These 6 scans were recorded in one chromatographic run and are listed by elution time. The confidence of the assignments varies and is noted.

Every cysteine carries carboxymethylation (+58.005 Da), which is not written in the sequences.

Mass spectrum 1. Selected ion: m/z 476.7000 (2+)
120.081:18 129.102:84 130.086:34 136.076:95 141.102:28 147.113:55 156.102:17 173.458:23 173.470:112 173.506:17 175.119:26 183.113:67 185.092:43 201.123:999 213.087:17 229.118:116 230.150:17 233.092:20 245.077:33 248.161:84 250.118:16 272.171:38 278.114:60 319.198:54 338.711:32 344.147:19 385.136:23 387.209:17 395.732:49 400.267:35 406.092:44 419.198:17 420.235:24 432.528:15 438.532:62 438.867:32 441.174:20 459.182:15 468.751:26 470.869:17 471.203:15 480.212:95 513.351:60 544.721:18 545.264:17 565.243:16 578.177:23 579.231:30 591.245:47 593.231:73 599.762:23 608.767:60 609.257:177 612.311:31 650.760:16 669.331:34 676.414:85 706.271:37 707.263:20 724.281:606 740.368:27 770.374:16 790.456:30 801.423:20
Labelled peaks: 147.113 is y1 +K | 248.161 is y2 +T | 319.198 is y3 +A | 480.212 is y4 +C | 609.257 is y5 +E | 724.281 is y6 +D | 229.118 is b2 +DL | 344.147 is b3 +D | 129.102 is y1-H2O | 130.086 is y1-NH3 | 230.150 is y2-H2O | 591.245 is y5-H2O | 706.271 is y6-H2O | 201.123 is a2 | 245.077 is int DE | 406.092 is int DEC
Likeliest peptide: DLDECATK (99%)
Formula: C37H61N9O18S
Error: -0.1 ppm
Intensity explained: 61%
Precursor neutral mass: 951.385 Da
Stretches of unproven order: D1-L2

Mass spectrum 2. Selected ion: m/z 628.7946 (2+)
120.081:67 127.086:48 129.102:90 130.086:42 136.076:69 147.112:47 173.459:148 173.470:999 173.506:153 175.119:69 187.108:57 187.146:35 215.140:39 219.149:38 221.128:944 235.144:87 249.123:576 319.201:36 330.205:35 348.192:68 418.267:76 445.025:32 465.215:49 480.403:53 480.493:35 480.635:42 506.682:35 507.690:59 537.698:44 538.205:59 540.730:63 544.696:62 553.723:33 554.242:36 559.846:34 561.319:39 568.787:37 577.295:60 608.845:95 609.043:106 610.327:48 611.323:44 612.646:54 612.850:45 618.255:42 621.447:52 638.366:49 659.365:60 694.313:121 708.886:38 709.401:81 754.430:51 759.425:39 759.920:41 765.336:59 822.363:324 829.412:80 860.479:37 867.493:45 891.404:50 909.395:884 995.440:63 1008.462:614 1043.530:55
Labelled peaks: 147.112 is y1 +K | 418.267 is y4 +ASI | 694.313 is y6 +CD | 765.336 is y7 +A | 822.363 is y8 +G | 909.395 is y9 +S | 1008.462 is y10 +V | 249.123 is b2 +TF | 348.192 is b3 +V | 129.102 is y1-H2O | 130.086 is y1-NH3 | 330.205 is y3-NH3 | 221.128 is a2 | 187.108 is int VS | 120.081 is F immonium
Likeliest peptide: TFVSGACDASIK (99%)
Formula: C53H85N13O20S
Error: -0.6 ppm
Intensity explained: 52%
Precursor neutral mass: 1255.575 Da
Stretches of unproven order: T1-F2, C7-D8, A9-I11

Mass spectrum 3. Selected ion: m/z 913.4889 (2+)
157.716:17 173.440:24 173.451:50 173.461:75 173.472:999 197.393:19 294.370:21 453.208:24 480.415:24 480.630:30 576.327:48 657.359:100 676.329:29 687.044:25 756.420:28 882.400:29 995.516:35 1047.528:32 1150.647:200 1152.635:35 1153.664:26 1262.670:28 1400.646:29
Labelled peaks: 657.359 is y7 | 756.420 is y8 +V | 1150.647 is y12 | 676.329 is b6 | 1262.670 is y13-NH3
Likeliest peptide: VGINYEPPTVVPGGDLAK (60%); other (40%)
Precursor neutral mass: 1824.963 Da

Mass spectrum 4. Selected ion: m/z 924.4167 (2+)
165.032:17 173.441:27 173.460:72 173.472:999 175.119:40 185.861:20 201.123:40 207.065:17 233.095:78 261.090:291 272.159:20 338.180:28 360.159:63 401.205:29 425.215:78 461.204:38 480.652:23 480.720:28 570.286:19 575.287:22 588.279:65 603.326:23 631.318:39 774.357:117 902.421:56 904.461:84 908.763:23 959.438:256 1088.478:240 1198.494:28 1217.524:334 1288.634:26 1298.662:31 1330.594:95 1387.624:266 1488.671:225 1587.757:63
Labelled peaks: 175.119 is y1 +R | 338.180 is y2 +Y | 425.215 is y3 +S | 588.279 is y4 +Y | 774.357 is y5 +W | 902.421 is y6 +Q | 959.438 is y7 +G | 1088.478 is y8 +E | 1217.524 is y9 +E | 1330.594 is y10 +L | 1387.624 is y11 +G | 1488.671 is y12 +T | 1587.757 is y13 +V | 261.090 is b2 +ME | 360.159 is b3 +V | 461.204 is b4 +T | 631.318 is b6 +GL | 233.095 is a2 | 201.123 is int VT | 272.159 is int TGL | 401.205 is int TGLE
Likeliest peptide: MEVTGLEEGQWYSYR (99%)
Formula: C82H118N20O27S
Error: -0.4 ppm
Intensity explained: 63%
Precursor neutral mass: 1846.819 Da
Stretches of unproven order: M1-E2

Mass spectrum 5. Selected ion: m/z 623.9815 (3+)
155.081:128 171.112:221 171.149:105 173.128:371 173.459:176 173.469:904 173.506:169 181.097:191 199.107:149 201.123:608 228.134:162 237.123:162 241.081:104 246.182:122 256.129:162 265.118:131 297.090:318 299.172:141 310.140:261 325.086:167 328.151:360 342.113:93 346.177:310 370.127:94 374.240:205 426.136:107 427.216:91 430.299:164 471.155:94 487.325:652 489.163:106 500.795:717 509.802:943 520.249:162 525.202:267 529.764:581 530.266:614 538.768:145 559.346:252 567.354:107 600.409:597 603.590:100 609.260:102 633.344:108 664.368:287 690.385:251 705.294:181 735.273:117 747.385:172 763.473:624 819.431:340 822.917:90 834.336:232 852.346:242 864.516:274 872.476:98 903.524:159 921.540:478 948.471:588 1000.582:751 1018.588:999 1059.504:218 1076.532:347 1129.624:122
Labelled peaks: 374.240 is y3 +NIK | 487.325 is y4 +I | 600.409 is y5 +I | 763.473 is y6 +Y | 864.516 is y7 +T | 921.540 is y8 +G | 1018.588 is y9 +P | 509.802 is y9++ | 201.123 is b2 +VT | 525.202 is b4 +YC | 852.346 is b7 +PTE | 903.524 is y8-H2O | 1000.582 is y9-H2O | 500.795 is y9-H2O++ | 1129.624 is y10-H2O | 664.368 is y12-H2O++ | 346.177 is b3-H2O | 705.294 is b6-H2O | 834.336 is b7-H2O | 173.128 is a2 | 155.081 is int PG | 171.112 is int PT-CO | 181.097 is int PT-H2O | 199.107 is int PT | 228.134 is int IN | 237.123 is int TY-CO | 256.129 is int PGT | 265.118 is int TY | 297.090 is int YC-CO | 310.140 is int PTE-H2O | 325.086 is int YC | 328.151 is int PTE | 426.136 is int TYC | 489.163 is int CPTE
Likeliest peptide: VTYCPTEPGTYIINIK (99%)
Formula: C85H132N18O27S
Error: -0.2 ppm
Intensity explained: 64%
Precursor neutral mass: 1868.923 Da
Stretches of unproven order: V1-T2, Y3-C4, P5-E7, N14-K16

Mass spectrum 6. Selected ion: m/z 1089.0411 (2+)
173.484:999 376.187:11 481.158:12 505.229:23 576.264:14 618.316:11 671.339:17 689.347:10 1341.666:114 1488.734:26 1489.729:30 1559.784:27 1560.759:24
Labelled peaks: 1341.666 is y12 | 671.339 is y12++ | 1488.734 is y13 +F | 1559.784 is y14 +A | 505.229 is b4 | 618.316 is b5 +I | 689.347 is b6 +A | 1489.729 is y13 iso1
Likeliest peptide: EIFDIAFPEEQAEALAVER (60%); other (40%)
Precursor neutral mass: 2176.068 Da

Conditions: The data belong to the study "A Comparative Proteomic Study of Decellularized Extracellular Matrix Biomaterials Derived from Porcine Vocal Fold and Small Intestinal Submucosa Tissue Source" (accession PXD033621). Biological source: Sus scrofa. The sample: material: vocal fold; treatment: decellularized. Protease: trypsin. Spectrometer: Orbitrap Fusion.